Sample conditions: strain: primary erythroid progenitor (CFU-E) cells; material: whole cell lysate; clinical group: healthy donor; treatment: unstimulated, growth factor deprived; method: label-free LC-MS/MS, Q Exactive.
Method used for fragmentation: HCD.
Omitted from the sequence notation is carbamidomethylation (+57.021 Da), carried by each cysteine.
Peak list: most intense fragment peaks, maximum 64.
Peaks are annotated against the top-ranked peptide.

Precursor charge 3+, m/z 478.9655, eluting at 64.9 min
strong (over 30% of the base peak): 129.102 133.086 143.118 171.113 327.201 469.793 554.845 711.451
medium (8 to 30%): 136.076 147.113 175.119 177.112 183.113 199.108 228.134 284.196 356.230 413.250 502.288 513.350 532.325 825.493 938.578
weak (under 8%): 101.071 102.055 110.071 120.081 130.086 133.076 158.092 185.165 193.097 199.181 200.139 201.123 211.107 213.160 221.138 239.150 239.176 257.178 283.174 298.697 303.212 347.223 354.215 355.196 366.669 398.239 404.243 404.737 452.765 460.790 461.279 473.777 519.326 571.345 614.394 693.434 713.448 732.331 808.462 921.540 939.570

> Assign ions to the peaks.
175.12 is y1; 303.21 is y2; 513.35 is y4; 257.18 is y4^2; 614.39 is y5; 711.45 is y6; 356.23 is y6^2; 825.49 is y7; 413.25 is y7^2; 938.58 is y8; 469.79 is y8^2; 519.33 is y9^2; 554.85 is y10^2; 171.11 is b2; 158.09 is y1-NH3; 200.14 is y3-NH3^2; 298.70 is y5-H2O^2; 693.43 is y6-H2O; 347.22 is y6-H2O^2; 808.46 is y7-NH3; 404.24 is y7-H2O^2; 404.74 is y7-NH3^2; 460.79 is y8-H2O^2; 461.28 is y8-NH3^2; 354.22 is b7-NH3^2; 143.12 is a2; 185.17 is VL-CO internal; 199.11 is PT internal; 213.16 is VL internal; 228.13 is LN internal; 284.20 is AVL internal; 327.20 is VLN internal; 398.24 is AVLN internal

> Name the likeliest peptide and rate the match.
AVRAVLNPTPIKR
Estimated probability: 0.90

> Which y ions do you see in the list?
y1, y2, y4, y5, y6, y7, y8, y9 and y10.